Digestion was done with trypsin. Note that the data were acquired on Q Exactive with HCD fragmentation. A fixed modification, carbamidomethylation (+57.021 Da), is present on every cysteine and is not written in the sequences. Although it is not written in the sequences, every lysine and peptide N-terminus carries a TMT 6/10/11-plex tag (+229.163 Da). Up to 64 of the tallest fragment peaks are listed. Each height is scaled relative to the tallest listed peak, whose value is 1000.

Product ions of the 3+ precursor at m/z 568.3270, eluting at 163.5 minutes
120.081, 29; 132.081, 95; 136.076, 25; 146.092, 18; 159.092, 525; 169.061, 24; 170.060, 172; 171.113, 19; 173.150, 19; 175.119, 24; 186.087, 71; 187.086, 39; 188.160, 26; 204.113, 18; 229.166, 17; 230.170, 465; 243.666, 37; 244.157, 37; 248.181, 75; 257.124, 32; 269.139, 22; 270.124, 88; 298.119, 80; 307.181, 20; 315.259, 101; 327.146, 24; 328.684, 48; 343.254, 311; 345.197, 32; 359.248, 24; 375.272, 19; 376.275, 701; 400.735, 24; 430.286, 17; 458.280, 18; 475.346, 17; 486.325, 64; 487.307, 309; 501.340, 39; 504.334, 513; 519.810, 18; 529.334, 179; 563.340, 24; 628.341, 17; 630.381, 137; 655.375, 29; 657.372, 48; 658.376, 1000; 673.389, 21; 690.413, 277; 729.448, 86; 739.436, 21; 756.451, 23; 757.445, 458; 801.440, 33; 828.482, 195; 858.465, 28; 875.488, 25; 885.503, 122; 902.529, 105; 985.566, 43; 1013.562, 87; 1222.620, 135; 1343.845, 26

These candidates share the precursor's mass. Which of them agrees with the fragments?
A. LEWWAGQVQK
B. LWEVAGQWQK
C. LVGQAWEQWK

Option B. Matches among the b and y ions: 4 for A, 11 for B and 4 for C.

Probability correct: 0.99
Interpreted peaks: immonium W (159.092); VA internal (171.113); GQ internal (186.087); whole tag (230.170); y_2-NH3++ (244.157); AGQ internal (257.124); a_1 (315.259); b_1 (343.254); y_1-NH3 (359.248); y_1 (376.275); y_2-H2O (486.325); y_2-NH3 (487.307); a_2 (501.340); y_2 (504.334); b_2 (529.334); a_3 (630.381); b_3 (658.376); y_3-NH3 (673.389); y_3 (690.413); a_4 (729.448); b_4-H2O (739.436); b_4 (757.445); y_4-NH3 (801.440); b_5 (828.482); y_5-NH3 (858.465); y_5 (875.488); b_6 (885.503); a_7 (985.566); b_7 (1013.562)